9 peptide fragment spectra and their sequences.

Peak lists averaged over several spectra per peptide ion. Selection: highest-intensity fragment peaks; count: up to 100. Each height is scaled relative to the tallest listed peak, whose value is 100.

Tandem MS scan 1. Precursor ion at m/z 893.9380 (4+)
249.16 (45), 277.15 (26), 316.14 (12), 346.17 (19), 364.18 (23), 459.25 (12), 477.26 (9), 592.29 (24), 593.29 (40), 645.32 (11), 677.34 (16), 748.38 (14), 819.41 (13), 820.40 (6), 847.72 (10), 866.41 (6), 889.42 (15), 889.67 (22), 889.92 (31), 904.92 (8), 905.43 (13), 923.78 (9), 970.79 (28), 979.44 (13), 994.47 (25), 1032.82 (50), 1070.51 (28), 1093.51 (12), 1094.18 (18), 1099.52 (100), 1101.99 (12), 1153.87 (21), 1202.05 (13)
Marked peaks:
249.16	a2
277.15	b2
316.14	int SLD
346.17	b3-H2O
364.18	b3
459.25	b4-H2O
477.26	b4
592.29	b5
645.32	b6-H2O
677.34	y6
748.38	y7
819.41	y8
820.40	y8 isotope
889.42	precursor-H2O 4+
889.67	precursor-NH3 4+
889.92	precursor-NH3 4+ isotope
904.92	y15 2+
905.43	y15 2+ isotope
970.79	y25 3+
979.44	y9
994.47	y26 3+
1032.82	y27 3+
1070.51	y28 3+
1099.52	y29 3+
1101.99	y18 2+
1153.87	y30 3+
1202.05	y20 2+
Putative IDs:
1. LYSLDAGSIIHSLC[+57.0215]FSPNRYWLC[+57.0215]AATQDSVK (90%)
Chemical formula: C159H242N42O48S2; Backbone bonds with an ion: 13 of 30; Order not fixed by the main ion series: G7-H11, S12-L13, C14-S16, P17-L22, T26-K31

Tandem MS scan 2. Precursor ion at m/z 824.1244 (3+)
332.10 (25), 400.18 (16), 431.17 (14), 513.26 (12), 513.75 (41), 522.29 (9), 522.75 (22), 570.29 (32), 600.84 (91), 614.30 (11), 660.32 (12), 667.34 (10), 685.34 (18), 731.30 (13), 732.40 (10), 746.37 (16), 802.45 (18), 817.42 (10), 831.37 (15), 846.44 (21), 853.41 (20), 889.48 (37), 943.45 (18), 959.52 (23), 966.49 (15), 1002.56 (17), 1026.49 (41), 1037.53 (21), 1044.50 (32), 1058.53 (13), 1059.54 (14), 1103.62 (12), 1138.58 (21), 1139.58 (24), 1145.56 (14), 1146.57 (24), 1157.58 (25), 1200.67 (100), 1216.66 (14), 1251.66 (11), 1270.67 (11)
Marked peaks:
332.10	int GGGC[+57.0215]
600.84	y11 2+
731.30	b9
802.45	y7
889.48	y8
943.45	b11
1002.56	y9
1026.49	b12-H2O
1044.50	b12
1103.62	y10
1139.58	b13-H2O
1157.58	b13
1200.67	y11
1270.67	b14
Putative IDs:
1. LTGAGGGGC[+57.0215]VLTLIPTLSSNIVLEK (90%)
Chemical formula: C108H188N28O35S; Backbone bonds with an ion: 9 of 24; Order not fixed by the main ion series: L1-C9, V10-L11, S19-K25

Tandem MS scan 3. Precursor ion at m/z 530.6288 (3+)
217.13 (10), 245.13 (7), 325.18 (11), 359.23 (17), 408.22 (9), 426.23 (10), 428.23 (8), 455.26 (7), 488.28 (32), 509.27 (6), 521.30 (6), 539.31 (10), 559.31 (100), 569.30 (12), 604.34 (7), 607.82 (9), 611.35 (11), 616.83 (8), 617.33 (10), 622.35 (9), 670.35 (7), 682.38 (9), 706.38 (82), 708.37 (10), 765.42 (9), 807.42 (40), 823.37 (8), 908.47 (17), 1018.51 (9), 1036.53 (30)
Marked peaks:
217.13	a2
245.13	b2
325.18	int PVGA
359.23	y3
426.23	int PVGAT
455.26	b4
488.28	y4
559.31	y5
607.82	y12-H2O 2+
611.35	b6
616.83	y12 2+
617.33	y12 2+ isotope
682.38	b7
706.38	y6
765.42	b8-H2O
807.42	y7
908.47	y8
1018.51	y10-H2O
1036.53	y10
Putative IDs:
1. MILPVGATTFAEALR (99%)
Chemical formula: C72H120N18O20S; Backbone bonds with an ion: 11 of 14; Order not fixed by the main ion series: M1-I2, A13-R15

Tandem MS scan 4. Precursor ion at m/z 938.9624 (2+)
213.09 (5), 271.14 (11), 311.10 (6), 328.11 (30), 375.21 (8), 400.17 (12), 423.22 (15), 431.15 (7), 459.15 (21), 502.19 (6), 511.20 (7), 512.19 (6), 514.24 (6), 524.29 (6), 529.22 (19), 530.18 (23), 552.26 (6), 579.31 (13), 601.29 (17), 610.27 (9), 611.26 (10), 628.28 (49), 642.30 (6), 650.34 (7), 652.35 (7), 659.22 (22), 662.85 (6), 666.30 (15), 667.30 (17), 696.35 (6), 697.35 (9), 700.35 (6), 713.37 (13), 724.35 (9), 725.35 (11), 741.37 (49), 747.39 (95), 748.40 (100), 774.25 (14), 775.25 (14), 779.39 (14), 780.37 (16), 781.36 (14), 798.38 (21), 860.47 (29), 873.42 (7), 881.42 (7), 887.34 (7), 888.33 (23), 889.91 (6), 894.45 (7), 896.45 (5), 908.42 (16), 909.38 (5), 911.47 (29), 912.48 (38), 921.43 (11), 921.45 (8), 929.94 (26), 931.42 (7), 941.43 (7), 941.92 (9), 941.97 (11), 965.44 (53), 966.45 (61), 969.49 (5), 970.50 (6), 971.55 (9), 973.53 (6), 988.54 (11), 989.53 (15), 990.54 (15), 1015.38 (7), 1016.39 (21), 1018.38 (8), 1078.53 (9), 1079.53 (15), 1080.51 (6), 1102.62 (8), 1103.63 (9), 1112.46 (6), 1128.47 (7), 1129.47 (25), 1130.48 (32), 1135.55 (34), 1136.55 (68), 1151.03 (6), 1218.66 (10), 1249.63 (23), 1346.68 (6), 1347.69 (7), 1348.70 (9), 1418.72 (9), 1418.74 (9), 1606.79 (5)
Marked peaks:
271.14	b3
400.17	b4
423.22	y3
511.20	b5-H2O
512.19	b5-NH3
529.22	b5
552.26	y4
610.27	b6-H2O
611.26	b6-NH3
628.28	b6
667.30	y5
713.37	a7
724.35	b7-NH3
741.37	b7
780.37	y6
781.36	b8-NH3
798.38	b8
873.42	y16-NH3 2+
894.45	b9-NH3
909.38	y7
911.47	b9
929.94	precursor-H2O 2+
966.45	y8
1079.53	y9
1080.51	b11-NH3
1136.55	y10
1249.63	y11
1348.70	y12
1606.79	y14
Putative IDs:
1. NGVEEVLGLGELN[+0.9840]EFEK (99%)
Chemical formula: C82H129N19O31; Backbone bonds with an ion: 12 of 16; Order not fixed by the main ion series: N1-V3, F15-K17

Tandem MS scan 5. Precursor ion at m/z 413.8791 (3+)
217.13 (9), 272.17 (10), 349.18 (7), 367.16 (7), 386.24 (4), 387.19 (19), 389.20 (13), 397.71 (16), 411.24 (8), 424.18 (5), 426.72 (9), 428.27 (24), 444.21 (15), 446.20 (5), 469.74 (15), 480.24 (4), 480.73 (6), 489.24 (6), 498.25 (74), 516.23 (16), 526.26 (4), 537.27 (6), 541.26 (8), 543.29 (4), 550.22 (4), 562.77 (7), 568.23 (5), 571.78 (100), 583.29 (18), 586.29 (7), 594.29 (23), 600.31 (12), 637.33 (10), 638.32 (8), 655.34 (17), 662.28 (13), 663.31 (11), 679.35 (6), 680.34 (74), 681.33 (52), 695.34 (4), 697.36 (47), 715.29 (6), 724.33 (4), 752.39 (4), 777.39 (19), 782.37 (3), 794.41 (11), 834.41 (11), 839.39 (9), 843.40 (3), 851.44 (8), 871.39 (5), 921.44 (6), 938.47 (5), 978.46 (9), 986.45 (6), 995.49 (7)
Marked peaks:
217.13	a2
272.17	y2
349.18	y6 2+
367.16	int PPGD
389.20	y7-NH3 2+
397.71	y7 2+
411.24	y3-NH3
428.27	y3
446.20	b5
469.74	y9 2+
489.24	y10-H2O 2+
498.25	y10 2+
526.26	y4-NH3
543.29	y4
562.77	y11-H2O 2+
571.78	y11 2+
583.29	y5-NH3
600.31	y5
679.35	y6-H2O
680.34	y6-NH3
681.33	y6-NH3 isotope
697.36	y6
777.39	y7-NH3
794.41	y7
834.41	y8-NH3
851.44	y8
921.44	y9-NH3
938.47	y9
978.46	y10-NH3
995.49	y10
Putative IDs:
1. PFGSGPPGDRPR (99%)
Chemical formula: C54H82N18O16; Backbone bonds with an ion: 10 of 11; Order not fixed by the main ion series: P11-R12

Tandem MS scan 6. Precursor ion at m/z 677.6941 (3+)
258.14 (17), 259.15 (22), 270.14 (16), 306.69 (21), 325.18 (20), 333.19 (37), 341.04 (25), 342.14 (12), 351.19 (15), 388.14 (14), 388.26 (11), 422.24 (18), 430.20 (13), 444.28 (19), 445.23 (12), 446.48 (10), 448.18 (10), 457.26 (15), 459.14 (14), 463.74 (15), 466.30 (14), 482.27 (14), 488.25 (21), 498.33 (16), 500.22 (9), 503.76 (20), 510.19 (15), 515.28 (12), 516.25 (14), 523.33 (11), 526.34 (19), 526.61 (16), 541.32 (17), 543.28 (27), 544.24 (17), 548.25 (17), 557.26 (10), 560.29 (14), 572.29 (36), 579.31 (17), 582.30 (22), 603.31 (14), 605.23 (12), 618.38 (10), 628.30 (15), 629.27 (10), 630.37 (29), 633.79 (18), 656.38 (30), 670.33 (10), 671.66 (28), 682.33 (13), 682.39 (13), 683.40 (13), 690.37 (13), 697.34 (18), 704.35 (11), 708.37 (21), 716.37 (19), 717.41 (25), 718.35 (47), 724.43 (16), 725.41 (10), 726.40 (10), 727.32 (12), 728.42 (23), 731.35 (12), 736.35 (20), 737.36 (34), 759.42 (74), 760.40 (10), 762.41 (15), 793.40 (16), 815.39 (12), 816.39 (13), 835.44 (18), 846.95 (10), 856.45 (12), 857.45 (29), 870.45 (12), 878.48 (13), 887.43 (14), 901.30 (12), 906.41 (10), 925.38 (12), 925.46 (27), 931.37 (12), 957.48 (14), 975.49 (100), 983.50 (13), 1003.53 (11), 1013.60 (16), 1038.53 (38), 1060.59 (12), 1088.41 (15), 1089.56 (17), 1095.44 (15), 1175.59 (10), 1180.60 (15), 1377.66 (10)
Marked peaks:
306.69	y6-H2O 2+
388.26	y4
488.25	y9 2+
543.28	b5
579.31	y11-H2O 2+
630.37	y6
656.38	b6
736.35	y14-NH3 2+
759.42	y7
856.45	b8
870.45	y8-H2O
925.46	b9-H2O
957.48	y9-H2O
975.49	y9
1038.53	b10-H2O
1175.59	y11
Putative IDs:
1. MALQVIAESLSEEEIAGLK (90%)
Chemical formula: C88H151N21O31S; Backbone bonds with an ion: 7 of 18; Order not fixed by the main ion series: M1-V5, A7-E8, S9-L10, S11-E12, E14-I15, A16-K19

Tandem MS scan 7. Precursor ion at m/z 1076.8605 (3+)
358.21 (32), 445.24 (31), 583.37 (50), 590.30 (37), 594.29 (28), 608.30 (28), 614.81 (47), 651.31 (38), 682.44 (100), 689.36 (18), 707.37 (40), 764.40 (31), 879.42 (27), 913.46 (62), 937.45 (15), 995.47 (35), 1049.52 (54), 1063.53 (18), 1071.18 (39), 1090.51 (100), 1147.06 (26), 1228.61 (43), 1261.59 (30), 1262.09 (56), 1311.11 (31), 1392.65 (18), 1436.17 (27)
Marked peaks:
358.21	b3
445.24	b4
590.30	b5-H2O
594.29	y5
608.30	b5
651.31	y6
689.36	b6-H2O
707.37	b6
764.40	y7
879.42	y8
995.47	y27 3+
1049.52	b9
1063.53	y10
1071.18	precursor-NH3 3+
1090.51	y20 2+
1147.06	y21 2+
1261.59	y23 2+
1262.09	y23 2+ isotope
1311.11	y24 2+
1392.65	y25 2+
1436.17	y26 2+
Putative IDs:
1. MLISYVDNLPTGDEHGLFYALDLGGTNFR (90%)
Chemical formula: C146H218N36O45S; Backbone bonds with an ion: 12 of 28; Order not fixed by the main ion series: M1-L2, D7-N8, P10-Y19, A20-L21, G25-R29

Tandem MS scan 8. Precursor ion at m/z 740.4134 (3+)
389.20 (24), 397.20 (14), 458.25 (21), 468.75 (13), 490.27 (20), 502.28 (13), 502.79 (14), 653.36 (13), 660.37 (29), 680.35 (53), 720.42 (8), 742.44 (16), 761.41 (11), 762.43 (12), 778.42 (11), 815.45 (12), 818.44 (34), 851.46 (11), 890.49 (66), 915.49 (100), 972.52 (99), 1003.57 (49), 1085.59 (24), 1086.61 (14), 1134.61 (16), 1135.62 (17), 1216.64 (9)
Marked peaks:
397.20	b4
458.25	y9 2+
490.27	y4
660.37	y6
680.35	b7
761.41	y7
818.44	y8
890.49	b9
915.49	y9
972.52	y10
1003.57	b10
1085.59	y11
1134.61	b11
1135.62	b11 isotope
1216.64	y12
Putative IDs:
1. LPADPSVPIIMIGPGTGLAPFR (98%)
Chemical formula: C103H167N25O27S; Backbone bonds with an ion: 11 of 21; Order not fixed by the main ion series: L1-D4, P5-V7, P8-I9, G17-L18, A19-R22

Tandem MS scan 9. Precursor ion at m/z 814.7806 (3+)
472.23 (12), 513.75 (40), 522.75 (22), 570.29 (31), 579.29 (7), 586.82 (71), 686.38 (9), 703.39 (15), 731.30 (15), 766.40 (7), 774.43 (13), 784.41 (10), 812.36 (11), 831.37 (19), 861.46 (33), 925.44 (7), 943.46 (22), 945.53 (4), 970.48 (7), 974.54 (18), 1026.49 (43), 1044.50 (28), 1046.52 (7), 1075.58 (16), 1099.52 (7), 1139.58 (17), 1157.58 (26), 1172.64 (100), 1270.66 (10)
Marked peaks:
586.82	y11 2+
703.39	y6
731.30	b9
774.43	y7
812.36	b10-H2O
861.46	y8
925.44	b11-H2O
943.46	b11
974.54	y9
1026.49	b12-H2O
1044.50	b12
1075.58	y10
1139.58	b13-H2O
1157.58	b13
1172.64	y11
1270.66	b14
Putative IDs:
1. LTGAGGGGC[+57.0215]VLTLIPTLSANTVLEK (90%)
Chemical formula: C106H184N28O35S; Backbone bonds with an ion: 10 of 24; Order not fixed by the main ion series: L1-C9, V10-L11, N20-K25

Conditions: Sample: Zea mays. The fragments were produced by CID.